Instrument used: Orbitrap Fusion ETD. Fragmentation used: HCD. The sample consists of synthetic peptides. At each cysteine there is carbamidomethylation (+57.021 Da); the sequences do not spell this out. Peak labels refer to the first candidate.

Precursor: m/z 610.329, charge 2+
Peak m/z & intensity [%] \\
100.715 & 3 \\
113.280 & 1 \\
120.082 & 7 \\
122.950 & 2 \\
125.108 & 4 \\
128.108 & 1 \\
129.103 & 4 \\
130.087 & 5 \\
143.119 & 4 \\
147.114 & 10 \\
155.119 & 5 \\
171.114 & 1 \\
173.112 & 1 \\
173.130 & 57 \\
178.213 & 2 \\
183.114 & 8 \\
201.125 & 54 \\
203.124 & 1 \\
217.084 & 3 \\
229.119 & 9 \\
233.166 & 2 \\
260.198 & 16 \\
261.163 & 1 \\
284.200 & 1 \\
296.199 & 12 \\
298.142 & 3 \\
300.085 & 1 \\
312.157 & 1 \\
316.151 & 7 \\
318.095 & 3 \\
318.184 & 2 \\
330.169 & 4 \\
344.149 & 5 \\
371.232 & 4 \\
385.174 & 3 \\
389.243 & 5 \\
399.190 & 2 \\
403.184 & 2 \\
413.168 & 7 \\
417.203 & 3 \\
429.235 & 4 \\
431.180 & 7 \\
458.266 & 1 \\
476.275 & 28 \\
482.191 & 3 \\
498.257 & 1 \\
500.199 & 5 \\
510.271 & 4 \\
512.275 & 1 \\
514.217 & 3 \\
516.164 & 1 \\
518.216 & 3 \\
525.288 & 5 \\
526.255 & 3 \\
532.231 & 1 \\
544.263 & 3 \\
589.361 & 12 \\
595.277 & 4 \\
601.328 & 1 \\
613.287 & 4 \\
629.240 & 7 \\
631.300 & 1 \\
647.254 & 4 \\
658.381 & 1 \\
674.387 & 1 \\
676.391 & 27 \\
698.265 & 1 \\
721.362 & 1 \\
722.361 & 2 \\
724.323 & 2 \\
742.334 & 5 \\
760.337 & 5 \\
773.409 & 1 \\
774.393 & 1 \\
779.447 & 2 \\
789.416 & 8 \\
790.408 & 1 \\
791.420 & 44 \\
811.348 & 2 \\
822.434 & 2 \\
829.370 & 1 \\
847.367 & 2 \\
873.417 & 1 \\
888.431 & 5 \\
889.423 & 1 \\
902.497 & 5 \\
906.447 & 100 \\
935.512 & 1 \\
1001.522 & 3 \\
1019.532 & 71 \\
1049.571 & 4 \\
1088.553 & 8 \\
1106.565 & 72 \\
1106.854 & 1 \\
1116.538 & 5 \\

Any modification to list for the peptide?
No modifications to list.

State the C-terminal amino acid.
Lysine, i.e. K.

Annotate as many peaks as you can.
147.114 is y1 +K | 260.198 is y2 +I | 389.243 is y3 +E | 476.275 is y4 +S | 589.361 is y5 +I | 676.391 is y6 +S | 791.420 is y7 +D | 906.447 is y8 +D | 1019.532 is y9 +L | 510.271 is y9++ | 1106.565 is y10 +S | 201.125 is b2 +LS | 429.235 is b4 +LD | 544.263 is b5 +D | 631.300 is b6 +S | 129.103 is y1-H2O | 130.087 is y1-NH3 | 371.232 is y3-H2O | 458.266 is y4-H2O | 658.381 is y6-H2O | 773.409 is y7-H2O | 774.393 is y7-NH3 | 888.431 is y8-H2O | 889.423 is y8-NH3 | 1001.522 is y9-H2O | 1088.553 is y10-H2O | 183.114 is b2-H2O | 296.199 is b3-H2O | 526.255 is b5-H2O | 613.287 is b6-H2O | 173.130 is a2 | 601.328 is p-H2O++ | 217.084 is SE internal | 229.119 is LD internal | 298.142 is SLD-H2O internal | 300.085 is DDS-H2O internal | 312.157 is ISE-H2O internal | 316.151 is SLD internal | 318.095 is DDS internal | 330.169 is ISE internal | 344.149 is LDD internal | 403.184 is DSIS internal | 417.203 is SISE internal | 431.180 is SLDD internal

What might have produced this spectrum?
1) LSLDDSISEIK (99%)

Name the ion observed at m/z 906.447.
m/z: 906.447 | Ion: y8 | Description: the last 8 residues (DDSISEIK), charge 1+

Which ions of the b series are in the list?
b2, b4, b5 and b6.

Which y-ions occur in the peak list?
y1, y2, y3, y4, y5, y6, y7, y8, y9 and y10.